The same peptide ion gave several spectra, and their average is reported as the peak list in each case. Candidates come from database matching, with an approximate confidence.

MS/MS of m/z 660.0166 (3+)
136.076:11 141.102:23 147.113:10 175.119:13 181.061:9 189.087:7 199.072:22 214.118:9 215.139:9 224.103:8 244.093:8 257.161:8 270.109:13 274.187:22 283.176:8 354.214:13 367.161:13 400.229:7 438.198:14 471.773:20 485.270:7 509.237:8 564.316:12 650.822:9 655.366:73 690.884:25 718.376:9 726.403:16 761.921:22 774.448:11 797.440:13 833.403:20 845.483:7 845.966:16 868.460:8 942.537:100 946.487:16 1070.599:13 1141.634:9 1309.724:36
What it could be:
- ESAPAAAAPAAQPALAARSEK - confident, 99%
Mods: none | Chemical formula: C84H140N26O29 | Share of listed intensity explained: 69% | Backbone bonds with an ion: 12 of 20 | Protein: Dihydrolipoyllysine-residue succinyltransferase component of 2-oxoglutarate dehydrogenase complex (sucB, P0AFG6) | Protein's organism: Escherichia coli | Order not shown by the fragments: E1-A3, P9-A10, L15-E20
Explained peaks:
136.076 11 ?
141.102 23 ?
147.113 10 y1
175.119 13 ?
181.061 9 ?
189.087 7 a2
199.072 22 b2-H2O
214.118 9 int. AAA
215.139 9 ?
224.103 8 ?
244.093 8 ?
257.161 8 ?
270.109 13 b3-H2O
274.187 22 ?
283.176 8 ?
354.214 13 ?
367.161 13 b4-H2O
400.229 7 ?
438.198 14 b5-H2O
471.773 20 y9++
485.270 7 ?
509.237 8 b6-H2O
564.316 12 y18+++
650.822 9 ?
655.366 73 y13++
690.884 25 y14++
718.376 9 ?
726.403 16 y15++
761.921 22 y16++
774.448 11 y7
797.440 13 y17++
833.403 20 ?
845.483 7 y8
845.966 16 y18++
868.460 8 ?
942.537 100 y9
946.487 16 ?
1070.599 13 y10
1141.634 9 y11
1309.724 36 y13

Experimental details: Sample source (organism): Escherichia coli. Peptides were fragmented with HCD.